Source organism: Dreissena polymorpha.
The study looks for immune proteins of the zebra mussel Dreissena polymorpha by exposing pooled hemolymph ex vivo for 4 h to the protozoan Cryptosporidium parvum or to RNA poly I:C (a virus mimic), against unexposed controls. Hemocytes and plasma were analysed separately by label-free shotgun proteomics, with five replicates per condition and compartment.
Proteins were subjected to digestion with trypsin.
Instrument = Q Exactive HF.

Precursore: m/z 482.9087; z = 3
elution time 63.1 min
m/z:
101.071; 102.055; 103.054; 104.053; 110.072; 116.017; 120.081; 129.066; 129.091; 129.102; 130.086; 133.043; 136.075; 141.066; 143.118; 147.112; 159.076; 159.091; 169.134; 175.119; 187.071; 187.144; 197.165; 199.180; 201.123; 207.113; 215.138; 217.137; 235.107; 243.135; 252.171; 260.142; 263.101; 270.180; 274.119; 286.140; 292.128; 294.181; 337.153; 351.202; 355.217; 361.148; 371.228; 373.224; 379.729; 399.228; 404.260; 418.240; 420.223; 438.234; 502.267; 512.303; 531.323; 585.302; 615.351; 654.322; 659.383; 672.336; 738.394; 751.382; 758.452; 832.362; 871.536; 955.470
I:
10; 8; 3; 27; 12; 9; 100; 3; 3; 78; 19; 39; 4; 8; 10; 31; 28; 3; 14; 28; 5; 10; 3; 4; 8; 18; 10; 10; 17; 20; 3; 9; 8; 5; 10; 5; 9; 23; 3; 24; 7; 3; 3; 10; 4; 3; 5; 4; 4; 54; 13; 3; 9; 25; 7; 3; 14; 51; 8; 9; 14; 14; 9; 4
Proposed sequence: MKIELC[Carbamidomethyl]SFSGFK (very strong)
Chemical formula: C65H103N15O18S2 | Calculated mass: 1445.7047 Da | Backbone bonds with an ion: 10 of 11 | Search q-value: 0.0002 | Protein: Large ribosomal subunit protein eL24 (DPMN_055315, A0A9D4CQJ4) | Taxon: Dreissena polymorpha | Residues whose order the peaks leave open: M1-K2
Peaks accounted for: imm(E) 102.055, imm(M) 104.053, imm(F) 120.081, y1-H2O 129.102, y1-NH3 130.086, imm(C(cam)) 133.043, y1 147.112, int(SF-CO) 207.113, int(IE-CO) 215.138, int(SF) 235.107, int(IE) 243.135, b2 260.142, int(LC[Carbamidomethyl]) 274.119, int(FSG) 292.128, y2 294.181, y3 351.202, b3-H2O 355.217, int(KIE) 371.228, b3 373.224, y4-H2O 420.223, y4 438.234, b4 502.267, y5 585.302, b5 615.351, y6-H2O 654.322, y6 672.336, y7 832.362